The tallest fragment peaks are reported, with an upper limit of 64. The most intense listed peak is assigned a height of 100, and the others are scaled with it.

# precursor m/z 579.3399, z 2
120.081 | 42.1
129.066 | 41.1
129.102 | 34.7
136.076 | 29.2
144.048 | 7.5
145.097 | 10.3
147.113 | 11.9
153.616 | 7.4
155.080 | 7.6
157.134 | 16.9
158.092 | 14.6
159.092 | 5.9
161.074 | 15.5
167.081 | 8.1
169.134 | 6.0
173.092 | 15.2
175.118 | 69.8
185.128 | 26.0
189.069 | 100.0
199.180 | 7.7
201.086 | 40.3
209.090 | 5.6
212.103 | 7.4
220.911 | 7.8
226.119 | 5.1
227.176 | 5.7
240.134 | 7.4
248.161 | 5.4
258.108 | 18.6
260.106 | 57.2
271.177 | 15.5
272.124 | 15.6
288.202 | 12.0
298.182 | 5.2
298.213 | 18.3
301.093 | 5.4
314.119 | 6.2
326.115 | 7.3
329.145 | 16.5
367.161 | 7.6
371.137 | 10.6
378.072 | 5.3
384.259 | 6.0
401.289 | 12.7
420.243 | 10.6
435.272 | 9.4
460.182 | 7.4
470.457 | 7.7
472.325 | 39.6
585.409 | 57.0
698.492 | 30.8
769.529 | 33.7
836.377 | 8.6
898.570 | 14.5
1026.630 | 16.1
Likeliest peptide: MGAEAILALLR (confident)
Modifications: none
Molecular formula: C51H92N14O14S
Mass error: +1.2 ppm
Residues whose order the peaks leave open: none
Labelled peaks:
189.069	b2
175.118	y1
260.106	b3
585.409	y5
129.066	int GA
201.086	int AE
472.325	y4
769.529	y7
698.492	y6
185.128	int AI
258.108	int GAE
298.213	int AIL
157.134	int AI-CO
329.145	int GAEA
1026.630	y10
272.124	int AEA
161.074	a2
271.177	y2-NH3
173.092	int AE-CO
158.092	y1-NH3
898.570	y8
401.289	y3
288.202	y2
371.137	b4-H2O
199.180	int IL-CO
460.182	b5
384.259	y3-NH3
227.176	int IL

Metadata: The study covers Aeromonas bestiarum and Aeromonas rivuli. Sample details: strain: DSM 13956; material: culture supernatant (secretome); medium: M9 minimal medium with amorphous chitin 0.5 g/L. Proteins were proteolysed with trypsin. Fragmentation: HCD; instrument: Q Exactive HF.